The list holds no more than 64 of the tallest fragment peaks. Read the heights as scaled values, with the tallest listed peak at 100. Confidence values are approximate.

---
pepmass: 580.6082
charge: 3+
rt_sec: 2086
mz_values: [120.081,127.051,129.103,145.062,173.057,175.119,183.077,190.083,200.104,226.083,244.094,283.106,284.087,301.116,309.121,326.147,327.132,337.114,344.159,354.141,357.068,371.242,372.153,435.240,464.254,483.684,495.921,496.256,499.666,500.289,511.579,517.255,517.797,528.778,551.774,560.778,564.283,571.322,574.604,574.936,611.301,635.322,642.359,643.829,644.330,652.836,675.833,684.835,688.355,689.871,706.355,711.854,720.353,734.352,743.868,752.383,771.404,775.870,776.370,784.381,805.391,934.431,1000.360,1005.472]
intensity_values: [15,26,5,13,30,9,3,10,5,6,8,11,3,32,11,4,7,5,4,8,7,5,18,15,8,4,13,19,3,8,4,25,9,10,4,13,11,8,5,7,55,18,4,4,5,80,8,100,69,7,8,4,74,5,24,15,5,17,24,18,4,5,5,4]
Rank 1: GDQAFTEREAAEIM(+15.99)R
Confidence: almost certain
Runners-up: none
Modified residues: oxidation on M14
Formula: C71H114N22O27S
Error: +4.8 ppm
Source protein: MAP kinase-activated protein kinase 3 (MAPKAPK3, Q16644)
Precursor neutral mass: 1738.803 Da
Stretches of unproven order: G1-D2, R8-E9, I13-M14
Peaks accounted for: y1 at 175.119, y3 at 435.240, y4 at 564.283, y5 at 635.322, y6 at 706.355, y8++ at 496.256, y9++ at 560.778, y10++ at 611.301, y11++ at 684.835, y12++ at 720.353, y13++ at 784.381, b2 at 173.057, b3 at 301.116, b4 at 372.153, y3-CH4SO at 371.242, y5-CH4SO at 571.322, y6-CH4SO at 642.359, y7-CH4SO at 771.404, y8-CH4SO++ at 464.254, y9-CH4SO++ at 528.778, y9-H2O++ at 551.774, y11-CH4SO++ at 652.836, y11-H2O++ at 675.833, y12-CH4SO++ at 688.355, y13-CH4SO++ at 752.383, y13-NH3++ at 775.870, b3-H2O at 283.106, b3-NH3 at 284.087, b4-H2O at 354.141, a2 at 145.062, a4 at 344.159, prec-H2O+++ at 574.604, prec-NH3+++ at 574.936, internal QA at 200.104, internal DQ at 244.094, imm F at 120.081, y13-NH3++ 13C at 776.370

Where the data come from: Source species: Homo sapiens. Enzyme used for proteolysis: trypsin. Frag. method: HCD.